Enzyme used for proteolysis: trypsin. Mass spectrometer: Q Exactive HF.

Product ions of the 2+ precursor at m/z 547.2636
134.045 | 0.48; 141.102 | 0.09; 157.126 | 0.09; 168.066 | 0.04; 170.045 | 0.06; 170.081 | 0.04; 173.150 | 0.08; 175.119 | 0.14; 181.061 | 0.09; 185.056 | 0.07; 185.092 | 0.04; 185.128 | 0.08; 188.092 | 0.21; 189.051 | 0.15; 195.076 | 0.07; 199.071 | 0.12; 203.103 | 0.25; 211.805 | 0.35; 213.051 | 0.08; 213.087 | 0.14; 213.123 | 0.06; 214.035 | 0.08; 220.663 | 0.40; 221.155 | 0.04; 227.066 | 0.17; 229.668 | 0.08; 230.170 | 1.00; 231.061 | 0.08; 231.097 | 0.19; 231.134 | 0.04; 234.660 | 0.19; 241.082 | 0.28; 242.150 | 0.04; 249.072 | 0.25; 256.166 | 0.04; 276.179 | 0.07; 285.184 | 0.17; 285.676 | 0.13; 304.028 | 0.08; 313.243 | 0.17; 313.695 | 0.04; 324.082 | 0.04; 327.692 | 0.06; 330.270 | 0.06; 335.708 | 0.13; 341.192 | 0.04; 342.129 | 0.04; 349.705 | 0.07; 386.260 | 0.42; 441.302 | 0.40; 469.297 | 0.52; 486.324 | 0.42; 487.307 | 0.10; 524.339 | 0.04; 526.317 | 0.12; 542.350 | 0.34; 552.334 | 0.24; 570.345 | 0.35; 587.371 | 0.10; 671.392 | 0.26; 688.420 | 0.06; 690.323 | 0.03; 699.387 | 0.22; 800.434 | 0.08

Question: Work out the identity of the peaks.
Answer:
m/z 134.045: y1 +D
m/z 249.072: y2 +D
m/z 486.324: b2 +QK(tmt)
m/z 587.371: b3 +T
m/z 231.061: y2-H2O
m/z 469.297: b2-NH3
m/z 570.345: b3-NH3
m/z 699.387: b4-NH3
m/z 349.705: b4-H2O++
m/z 230.170: tag ion

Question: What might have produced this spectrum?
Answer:
- QK(tmt)TEEDD, high, 90%

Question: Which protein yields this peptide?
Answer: Prothymosin alpha (Ptma, P26350), residues 105 to 111 (not unique: other genes encoding it, 1).

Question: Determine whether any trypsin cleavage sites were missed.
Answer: Cleavage did not occur after K2; the total is 1.